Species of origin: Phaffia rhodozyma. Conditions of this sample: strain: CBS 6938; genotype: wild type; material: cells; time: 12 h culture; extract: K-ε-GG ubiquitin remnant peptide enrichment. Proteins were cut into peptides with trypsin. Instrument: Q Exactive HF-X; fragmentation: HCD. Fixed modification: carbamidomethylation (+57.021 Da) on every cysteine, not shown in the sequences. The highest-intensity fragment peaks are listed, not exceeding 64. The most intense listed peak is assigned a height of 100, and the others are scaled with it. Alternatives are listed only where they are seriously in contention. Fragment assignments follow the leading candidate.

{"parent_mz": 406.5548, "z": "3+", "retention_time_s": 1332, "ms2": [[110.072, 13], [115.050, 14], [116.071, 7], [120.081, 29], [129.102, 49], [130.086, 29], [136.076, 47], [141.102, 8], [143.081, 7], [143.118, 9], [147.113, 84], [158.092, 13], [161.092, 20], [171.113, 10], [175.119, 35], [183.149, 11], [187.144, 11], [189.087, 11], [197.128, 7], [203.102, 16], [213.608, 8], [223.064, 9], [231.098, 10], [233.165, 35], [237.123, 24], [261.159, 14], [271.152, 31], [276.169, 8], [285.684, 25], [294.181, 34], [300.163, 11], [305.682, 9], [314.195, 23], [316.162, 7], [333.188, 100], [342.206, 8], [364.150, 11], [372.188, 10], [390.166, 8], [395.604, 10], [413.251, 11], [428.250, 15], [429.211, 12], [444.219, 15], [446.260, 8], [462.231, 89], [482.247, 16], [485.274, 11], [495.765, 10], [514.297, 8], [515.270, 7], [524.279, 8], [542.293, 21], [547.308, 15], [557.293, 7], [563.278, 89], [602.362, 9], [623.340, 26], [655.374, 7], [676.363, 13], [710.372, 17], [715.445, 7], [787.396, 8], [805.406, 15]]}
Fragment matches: y1+ 175.12; y2+ 276.17; y3+ 333.19; y4+ 462.23; y5+ 563.28; y6+ 676.36; y7+ 805.41; y8++ 524.28; b2+ 171.11; b3+ 413.25; b4+ 542.29; b5+ 655.37; y1-NH3+ 158.09; y3-NH3+ 316.16; y4-H2O+ 444.22; y7-H2O+ 787.40; y8-H2O++ 515.27; a2+ 143.12; a4+ 514.30; internal-GK(gg)E 429.21; internal-K(gg)EI 485.27
Proposed sequence: LGK(gg)EITEGTR
Estimated probability: 0.99
PTMs: a diglycine remnant of ubiquitin on K3
Molecular formula: C50H88N16O19
Precursor error: +1.2 ppm
Bonds covered: 8 of 9
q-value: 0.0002
Protein: Phospholipase D/Transphosphatidylase (A0A0F7SHH0)
Residues: 207-216
Species: Phaffia rhodozyma
Measured neutral mass: 1216.643 Da
Stretches of unproven order: L1-G2